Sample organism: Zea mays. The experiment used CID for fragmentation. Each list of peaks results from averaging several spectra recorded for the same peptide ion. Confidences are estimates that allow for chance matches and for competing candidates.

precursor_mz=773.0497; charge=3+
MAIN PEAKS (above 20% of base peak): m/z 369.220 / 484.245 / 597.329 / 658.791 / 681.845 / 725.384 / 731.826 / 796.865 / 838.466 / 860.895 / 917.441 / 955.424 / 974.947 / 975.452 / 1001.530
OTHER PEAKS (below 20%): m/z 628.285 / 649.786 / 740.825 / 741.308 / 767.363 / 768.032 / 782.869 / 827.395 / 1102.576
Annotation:
369.220,y3
484.245,y4
597.329,y5
725.384,y6
838.466,y7
1001.530,y8
1102.576,y9
681.845,y11 2+
628.285,b6
955.424,b9
658.791,b12 2+
796.865,b14 2+
860.895,b15 2+
917.441,b16 2+
974.947,b17 2+
649.786,b12-H2O 2+
767.363,parent-NH3 3+
975.452,b17 2+ M+1
Candidate: SKPGEEPTEPYTYLQLDPPR [90%]
Modified residues: none; Molecular formula: C104H157N25O35; Monoisotopic mass: 2316.1274 Da; Share of listed intensity explained: 87%; Residues the ladder does not order: S1-E6, P7-E9, P10-Y11, P18-R20